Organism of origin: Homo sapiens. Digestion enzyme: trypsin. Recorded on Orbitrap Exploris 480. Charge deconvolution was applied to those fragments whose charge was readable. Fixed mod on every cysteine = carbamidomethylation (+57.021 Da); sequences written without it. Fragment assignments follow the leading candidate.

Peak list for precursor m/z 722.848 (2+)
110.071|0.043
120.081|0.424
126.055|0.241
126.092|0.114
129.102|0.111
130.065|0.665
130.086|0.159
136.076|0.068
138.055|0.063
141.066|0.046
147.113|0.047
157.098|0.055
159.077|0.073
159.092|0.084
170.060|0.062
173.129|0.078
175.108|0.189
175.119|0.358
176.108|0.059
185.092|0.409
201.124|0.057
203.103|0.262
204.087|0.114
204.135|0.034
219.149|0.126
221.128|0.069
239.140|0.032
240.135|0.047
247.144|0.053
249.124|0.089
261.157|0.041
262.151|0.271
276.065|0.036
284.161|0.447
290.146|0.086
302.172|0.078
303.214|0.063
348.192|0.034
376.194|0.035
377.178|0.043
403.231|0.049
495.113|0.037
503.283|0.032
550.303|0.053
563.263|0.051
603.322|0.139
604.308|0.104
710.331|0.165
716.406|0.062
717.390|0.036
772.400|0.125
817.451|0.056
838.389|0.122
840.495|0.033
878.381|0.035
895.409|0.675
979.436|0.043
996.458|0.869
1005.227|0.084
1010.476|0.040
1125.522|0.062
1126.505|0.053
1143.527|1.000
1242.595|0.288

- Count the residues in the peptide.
  Residue count: 12.

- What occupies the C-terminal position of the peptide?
  R, arginine.

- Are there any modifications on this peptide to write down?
  Modifications to report: none.

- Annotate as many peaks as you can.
  120.081: imm. F
141.066: TG-H2O internal
159.077: TG internal
173.129: TV-CO internal
175.108: a2
175.119: y1
185.092: b2-H2O
201.124: TV internal
203.103: b2
219.149: VF-CO internal
221.128: FT-CO internal
247.144: VF internal
249.124: FT internal
284.161: b3-H2O
290.146: y2
302.172: b3
348.192: TVF internal
403.231: y3
550.303: y4
563.263: y9-H2O^2
710.331: y5
838.389: y6
878.381: b8-NH3
979.436: y8-NH3
996.458: y8
1125.522: y9-H2O
1126.505: y9-NH3
1143.527: y9
1242.595: y10

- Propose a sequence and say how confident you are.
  {"TTVFTGQCFIDR": "almost certain"}

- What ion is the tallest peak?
  Peak at m/z 1143.527, assigned y9: the last 9 residues (FTGQCFIDR), charge 1+.

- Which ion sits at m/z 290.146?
  Ion: y2. m/z: 290.146. Corresponds to the last 2 residues (DR), charge 1+.